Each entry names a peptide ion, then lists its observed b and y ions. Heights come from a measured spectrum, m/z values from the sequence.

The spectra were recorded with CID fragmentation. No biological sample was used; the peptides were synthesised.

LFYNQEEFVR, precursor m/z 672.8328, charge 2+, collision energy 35
261.160	250	b2+
274.187	90	y2+
404.203	20	y6++
421.256	290	y3+
424.223	100	b3+
461.225	10	y7++
538.266	60	b4+
542.757	789	y8++
550.298	270	y4+
616.291	260	y9++
679.341	380	y5+
795.367	60	b6+
807.400	290	y6+
921.442	619	y7+
924.410	80	b7+
1071.478	40	b8+
1084.506	999	y8+
1170.547	130	b9+
1231.574	20	y9+

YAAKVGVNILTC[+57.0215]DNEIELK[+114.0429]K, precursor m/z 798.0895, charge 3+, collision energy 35
235.108	70	b2+
306.145	70	b3+
372.734	20	y5++
389.251	350	y2+
402.224	70	b8++
434.240	140	b4+
437.256	30	y6++
458.766	290	b9++
494.277	80	y7++
502.335	529	y3+
515.308	200	b10++
533.308	310	b5+
551.791	70	y8++
565.832	190	b11++
590.330	130	b6+
631.377	999	y4+
645.847	50	b12++
682.330	779	y10++
689.398	260	b7+
703.361	130	b13++
738.872	390	y11++
744.461	839	y5+
760.382	509	b14++
803.441	400	b8+
824.904	290	b15++
852.435	210	y13++
873.504	380	y6+
881.446	150	b16++
901.969	100	y14++
916.525	759	b9+
930.480	549	y15++
945.967	70	b17++
980.014	659	y16++
987.547	410	y7+
1002.509	160	b18++
1029.609	509	b10+
1044.062	160	y17++
1079.580	330	y18++
1102.574	450	y8+
1115.099	210	y19++
1123.578	839	b19++
1130.657	200	b11+
1262.604	450	y9+
1290.688	50	b12+
1363.652	589	y10+
1405.714	70	b13+
1476.736	90	y11+
1519.757	10	b14+
1761.884	20	b16+

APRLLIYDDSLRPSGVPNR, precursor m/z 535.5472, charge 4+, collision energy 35
193.611	30	y3++
276.187	20	b5++
325.198	10	b3+
332.729	120	b6++
363.698	40	y7++
386.215	200	y3+
414.261	330	b7++
438.282	100	b4+
441.749	100	y8++
471.774	370	b8++
492.579	999	y13+++
498.291	140	y9++
504.284	20	b13+++
529.287	40	b9++
530.274	10	y14+++
542.305	200	y5+
551.366	190	b5+
552.302	70	b15+++
572.803	90	b10++
585.325	60	b16+++
599.320	589	y11++
629.337	40	y6+
656.834	969	y12++
657.697	240	y17+++
664.450	440	b6+
690.048	20	y18+++
707.396	50	b12++
726.389	40	y7+
738.365	699	y13++
794.908	20	y14++
827.514	170	b7+
877.483	70	b16++

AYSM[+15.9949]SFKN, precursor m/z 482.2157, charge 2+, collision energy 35
235.108	333	b2+
261.156	111	y2+
322.140	67	b3+
365.165	133	y6++
408.224	200	y3+
416.189	244	b7++
446.697	178	y7++
469.175	67	b4+
495.256	111	y4+
556.207	44	b5+
642.292	67	y5+
703.276	266	b6+
729.324	999	y6+
831.371	488	b7+

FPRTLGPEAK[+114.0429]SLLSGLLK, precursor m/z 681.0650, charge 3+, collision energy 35
201.118	20	b3++
259.171	10	y5++
260.197	90	y2+
315.713	20	y6++
372.255	20	y7++
373.281	40	y3+
385.221	20	b7++
401.230	70	b3+
415.771	30	y8++
430.302	200	y4+
449.743	90	b8++
485.261	80	b9++
502.277	80	b4+
517.334	380	y5+
536.840	340	y9++
572.358	340	y10++
606.330	639	b10++
615.361	290	b5+
630.419	490	y6+
636.880	240	y11++
649.846	300	b11++
672.383	280	b6+
685.406	20	y12++
706.388	250	b12++
713.917	140	y13++
743.503	410	y7+
762.930	450	b13++
769.436	60	b7+
770.459	50	y14++
806.446	250	b14++
820.983	80	y15++
830.535	999	y8+
834.957	110	b15++
891.499	400	b16++
898.478	420	b8+
899.033	280	y16++
947.560	250	y17++
948.041	360	b17++
969.515	310	b9+
1072.672	90	y9+
1143.710	60	y10+
1211.653	20	b10+
1272.752	20	y11+